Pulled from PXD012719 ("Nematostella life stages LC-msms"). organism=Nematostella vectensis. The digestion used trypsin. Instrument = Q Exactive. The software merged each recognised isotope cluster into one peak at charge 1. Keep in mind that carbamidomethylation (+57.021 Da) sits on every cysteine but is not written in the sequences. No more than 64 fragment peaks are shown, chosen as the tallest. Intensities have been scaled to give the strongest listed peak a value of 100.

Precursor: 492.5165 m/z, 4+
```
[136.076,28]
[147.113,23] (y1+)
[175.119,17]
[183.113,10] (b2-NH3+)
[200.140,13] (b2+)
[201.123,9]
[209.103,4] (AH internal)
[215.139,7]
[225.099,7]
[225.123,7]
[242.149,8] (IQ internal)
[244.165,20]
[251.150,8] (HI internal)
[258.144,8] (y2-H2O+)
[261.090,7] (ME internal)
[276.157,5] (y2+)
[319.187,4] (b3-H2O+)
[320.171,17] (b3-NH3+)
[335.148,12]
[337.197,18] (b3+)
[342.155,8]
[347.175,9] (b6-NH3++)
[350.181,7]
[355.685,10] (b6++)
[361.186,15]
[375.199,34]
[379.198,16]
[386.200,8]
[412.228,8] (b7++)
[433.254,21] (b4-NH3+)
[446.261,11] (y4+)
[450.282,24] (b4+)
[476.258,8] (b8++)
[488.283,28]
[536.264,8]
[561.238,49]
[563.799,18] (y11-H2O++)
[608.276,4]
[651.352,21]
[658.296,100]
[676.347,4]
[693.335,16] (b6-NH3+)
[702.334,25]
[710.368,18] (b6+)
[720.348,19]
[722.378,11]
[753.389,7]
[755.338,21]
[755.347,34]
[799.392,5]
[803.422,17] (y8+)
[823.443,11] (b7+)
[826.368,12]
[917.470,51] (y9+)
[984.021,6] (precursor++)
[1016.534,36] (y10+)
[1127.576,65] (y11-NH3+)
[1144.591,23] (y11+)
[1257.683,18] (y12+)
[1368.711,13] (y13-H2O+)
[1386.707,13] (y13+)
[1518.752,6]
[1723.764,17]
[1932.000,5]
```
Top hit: KAHIMEIQVNGGKDVAEK
Assignment confidence: 99%
Formula: C84H143N25O27S
Theoretical neutral mass: 1966.0306 Da
Mass error: +3.2 ppm
Matched intensity: 48%
Cleavages seen: 12 of 17
From protein: 60S ribosomal protein L3 (NEMVEDRAFT_v1g237519, A7SU78)
Protein positions: 177-194
Species: Nematostella vectensis
Order not shown by the fragments: K1-A2, G11-D14, V15-A16